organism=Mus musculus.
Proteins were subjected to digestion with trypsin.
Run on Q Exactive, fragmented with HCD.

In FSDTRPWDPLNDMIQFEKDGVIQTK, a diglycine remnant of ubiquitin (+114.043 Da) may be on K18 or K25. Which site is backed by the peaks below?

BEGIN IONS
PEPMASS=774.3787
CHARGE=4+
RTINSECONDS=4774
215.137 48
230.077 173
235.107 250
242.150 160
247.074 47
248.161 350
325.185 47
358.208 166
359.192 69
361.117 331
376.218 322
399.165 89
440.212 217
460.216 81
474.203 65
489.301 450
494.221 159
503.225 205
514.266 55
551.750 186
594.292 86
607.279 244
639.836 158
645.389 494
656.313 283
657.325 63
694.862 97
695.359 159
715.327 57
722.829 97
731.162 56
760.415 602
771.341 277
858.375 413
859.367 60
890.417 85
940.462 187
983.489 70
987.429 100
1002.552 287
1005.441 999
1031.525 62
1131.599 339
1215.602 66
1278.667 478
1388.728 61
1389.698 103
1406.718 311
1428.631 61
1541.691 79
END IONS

With the modification on K18 there is a fit to y2 at 248.161, y4 at 489.301 and y6 at 645.389; with it on K25 there is not. site: K18 | peptide: FSDTRPWDPLNDMIQFEK[GG]DGVIQTK.

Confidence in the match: confident, 99%
Ion assignments: 230.077 is int(ND); 235.107 is b2; 242.150 is int(IQ); 247.074 is int(DM); 248.161 is y2; 325.185 is int(PLN); 358.208 is y3-18; 359.192 is y3-17; 361.117 is int(NDM); 376.218 is y3; 399.165 is int(PWD); 440.212 is int(DPLN); 460.216 is int(SDTR); 474.203 is int(LNDM); 489.301 is y4; 494.221 is b8-18^2+; 503.225 is b8^2+; 551.750 is b9^2+; 607.279 is b5; 639.836 is y10^2+; 645.389 is y6; 656.313 is b11-18^2+; 694.862 is y11-18^2+; 695.359 is y11-17^2+; 722.829 is b12^2+; 760.415 is y7; 890.417 is b7; 940.462 is y15^2+; 987.429 is b8-18; 1002.552 is y8; 1005.441 is b8; 1131.599 is y9; 1278.667 is y10; 1388.728 is y11-18; 1389.698 is y11-17; 1406.718 is y11